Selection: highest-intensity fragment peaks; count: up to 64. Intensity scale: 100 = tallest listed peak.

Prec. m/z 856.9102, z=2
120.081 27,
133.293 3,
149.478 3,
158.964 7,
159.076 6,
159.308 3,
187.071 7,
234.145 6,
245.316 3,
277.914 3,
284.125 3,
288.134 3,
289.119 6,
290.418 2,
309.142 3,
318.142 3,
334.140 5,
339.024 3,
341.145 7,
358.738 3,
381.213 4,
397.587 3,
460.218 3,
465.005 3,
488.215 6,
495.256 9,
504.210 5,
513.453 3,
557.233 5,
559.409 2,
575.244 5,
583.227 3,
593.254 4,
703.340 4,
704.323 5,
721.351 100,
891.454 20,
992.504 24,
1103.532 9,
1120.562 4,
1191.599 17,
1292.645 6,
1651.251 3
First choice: N(deam)AFSTAQTGIPENFSK
P(correct): 98%
Also possible: nothing close
PTMs: deamidation on N1
Calculated mass: 1711.8053 Da
Mass error: +0.3 ppm
Share of listed intensity explained: 80%
Cleavages seen: 11 of 15
Stretches of unproven order: N1-A2, G9-I10, P11-E12, S15-K16
Fragment assignments: imm F at 120.081; a2 at 159.076; b2 at 187.071; y2 at 234.145; b3 at 334.140; internal PEN at 341.145; y3 at 381.213; internal PENF at 488.215; y4 at 495.256; b5-H2O at 504.210; b6-H2O at 575.244; b6 at 593.254; y6-H2O at 703.340; y6-NH3 at 704.323; y6 at 721.351; y8 at 891.454; y9 at 992.504; y10-NH3 at 1103.532; y10 at 1120.562; y11 at 1191.599; y12 at 1292.645

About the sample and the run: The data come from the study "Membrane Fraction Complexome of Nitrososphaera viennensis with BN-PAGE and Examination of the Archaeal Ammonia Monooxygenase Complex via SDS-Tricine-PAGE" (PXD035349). Sample from Nitrososphaera viennensis EN76. Sample conditions: strain: EN76; material: membrane fraction; medium: freshwater medium with ammonium chloride and pyruvate; setting: continuous bioreactor culture; extract: n-dodecyl-beta-D-maltoside solubilised membrane proteins, gel bands. Digested with trypsin. Data acquired on Q Exactive HF. Fragment m/z values are singly charged equivalents where a charge could be assigned, and as recorded otherwise.